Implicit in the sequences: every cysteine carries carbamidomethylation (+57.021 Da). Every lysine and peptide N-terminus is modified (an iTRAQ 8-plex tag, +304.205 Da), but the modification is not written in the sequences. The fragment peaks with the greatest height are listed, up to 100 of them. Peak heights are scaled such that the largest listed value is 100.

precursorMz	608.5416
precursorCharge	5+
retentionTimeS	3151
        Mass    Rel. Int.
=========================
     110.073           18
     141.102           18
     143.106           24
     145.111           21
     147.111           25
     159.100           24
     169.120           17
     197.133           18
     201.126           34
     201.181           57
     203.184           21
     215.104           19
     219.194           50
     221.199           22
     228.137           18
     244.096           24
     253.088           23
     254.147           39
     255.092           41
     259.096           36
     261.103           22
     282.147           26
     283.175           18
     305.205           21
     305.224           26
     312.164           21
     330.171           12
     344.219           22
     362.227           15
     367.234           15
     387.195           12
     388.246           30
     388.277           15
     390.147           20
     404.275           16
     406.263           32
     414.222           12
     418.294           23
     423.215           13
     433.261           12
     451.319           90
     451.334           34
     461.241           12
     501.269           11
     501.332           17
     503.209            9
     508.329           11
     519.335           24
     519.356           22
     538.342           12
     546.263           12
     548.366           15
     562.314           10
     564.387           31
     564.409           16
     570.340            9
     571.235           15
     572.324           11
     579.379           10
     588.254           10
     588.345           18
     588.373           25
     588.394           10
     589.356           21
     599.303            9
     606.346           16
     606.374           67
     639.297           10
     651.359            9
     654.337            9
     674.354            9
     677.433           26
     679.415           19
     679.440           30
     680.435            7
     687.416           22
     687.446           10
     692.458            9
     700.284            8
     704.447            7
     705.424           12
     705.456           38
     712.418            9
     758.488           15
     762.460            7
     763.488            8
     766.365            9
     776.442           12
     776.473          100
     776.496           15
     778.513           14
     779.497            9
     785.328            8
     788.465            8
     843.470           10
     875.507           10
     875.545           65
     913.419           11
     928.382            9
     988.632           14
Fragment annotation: 451.319 = y1 | 564.409 = y2 | 679.440 = y3 | 778.513 = y4 | 406.263 = b1 | 519.335 = b2 | 606.374 = b3 | 705.456 = b4 | 776.473 = b5 | 875.545 = b6 | 988.632 = b7 | 501.332 = b2-H2O | 588.373 = b3-H2O | 687.446 = b4-H2O
Suggested sequence: TLSVAVINESGDINTITEVVDLK [firm]
PTMs: only the fixed ones | Calculated monoisotopic mass: 3037.7008 Da | Protein match: Legume lectin domain-containing protein (Ahy_A09g041435, A0A445BCS5) | Taxon: Arachis hypogaea | Observed mass: 3037.672 Da | Stretches of unproven order: N8-V19

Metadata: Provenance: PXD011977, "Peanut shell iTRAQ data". The sample derives from Arachis hypogaea. Sample details: run type: fraction series; material: shell; extract: high-pH reversed-phase peptide fraction; itraq channels: mixed treatment conditions. The peptides come from proteins digested with trypsin. MS used: TripleTOF 5600.